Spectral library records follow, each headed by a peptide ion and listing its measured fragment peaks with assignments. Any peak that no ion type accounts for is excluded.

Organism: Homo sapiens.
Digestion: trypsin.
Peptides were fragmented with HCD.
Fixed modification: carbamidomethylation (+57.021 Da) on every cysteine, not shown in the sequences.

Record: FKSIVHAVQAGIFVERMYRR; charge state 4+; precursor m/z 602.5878
```
110.072:23.1 imm H
120.081:44.7 imm F
173.129:11.6 SI-CO internal
175.120:36.4 y1
201.124:15.2 SI internal
209.104:6.1 HA internal
237.135:9.1 VH internal
276.171:25.0 b2
308.172:7.6 VHA internal
356.711:16.2 b6++
391.217:8.8 y5++
392.230:17.4 b7++
437.253:14.5 SIVH internal
441.765:6.2 b8++
565.978:5.6 y14+++
578.808:7.3 y8++
598.332:11.3 prec-NH3++++
598.586:12.4 prec-NH3++++ isotope
611.664:46.8 y15+++
644.687:16.3 y16+++
655.347:5.5 y10-NH3++
663.860:32.7 y10++
682.380:5.7 y17+++
690.868:7.5 y11-NH3++
699.380:34.6 y11++
711.391:100.0 y18+++
754.090:14.4 y19+++
754.420:22.9 y19+++ isotope
754.897:22.1 y12-NH3++
763.408:48.4 y12++
763.908:50.4 y12++ isotope
804.433:8.5 y13-NH3++
812.942:50.0 y13++
839.454:9.1 y14-H2O++
839.956:15.1 y14-NH3++
848.463:54.2 y14++
908.474:6.2 y15-NH3++
916.995:23.1 y15++
```
Probability correct: 99%

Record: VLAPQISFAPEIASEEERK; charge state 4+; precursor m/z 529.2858
```
120.081:100.0 imm F
129.103:13.4 y1-H2O
147.114:15.0 y1
185.165:68.4 a2
213.160:52.4 b2
284.197:20.9 b3
297.156:17.3 APQ internal
298.139:11.1 APE internal
303.214:10.9 y2
306.146:11.9 SFA internal
339.203:25.8 PQI internal
340.185:24.3 PEI internal
381.252:4.9 b4
410.239:5.4 LAPQ internal
411.226:11.8 APEI internal
426.235:6.3 PQIS internal
432.257:12.1 y3
509.309:52.5 b5
561.304:18.8 y4
622.391:14.3 b6
690.346:11.8 y5
777.375:63.3 y6
848.412:74.1 y7
961.495:55.6 y8
1090.546:19.7 y9
1187.592:36.8 y10
```
Probability correct: 99%

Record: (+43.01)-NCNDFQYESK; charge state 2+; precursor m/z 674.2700
```
120.081:27.6 imm F
129.102:41.3 y1-H2O
130.087:18.5 y1-NH3
133.044:23.9 imm C(cam)
136.076:13.6 imm Y
147.113:35.7 y1
158.056:25.5 b1
216.134:8.0 y2-H2O
217.082:5.8 ES internal
234.145:100.0 y2
275.081:22.0 CN internal
293.115:4.5 YE internal
318.087:17.4 b2
345.177:36.3 y3-H2O
363.188:26.8 y3
390.108:7.3 CND internal
526.253:61.9 y4
530.130:24.7 b4-NH3
547.156:5.1 b4
636.300:4.6 y5-H2O
637.282:20.3 y5-NH3
654.310:18.1 y5
801.372:36.4 y6
916.402:25.9 y7
1013.419:5.8 y8-NH3
1030.452:27.9 y8
1190.480:14.5 y9
```
Probability correct: 99%

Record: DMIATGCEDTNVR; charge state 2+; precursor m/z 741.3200
```
145.099:2.6 AT-CO internal
155.082:1.9 AT-H2O internal
157.134:6.1 IA-CO internal
159.077:2.0 TG internal
173.093:4.1 AT internal
175.119:18.4 y1
185.129:10.9 IA internal
219.080:59.1 a2
247.075:100.0 b2
274.189:2.9 y2
360.158:43.0 b3
388.231:3.3 y3
431.196:11.6 b4
489.277:19.7 y4
604.305:13.7 y5
733.345:35.4 y6
893.378:17.1 y7
950.404:64.4 y8
1051.447:78.6 y9
1122.484:90.0 y10
1235.562:10.8 y11
```
Probability correct: 99%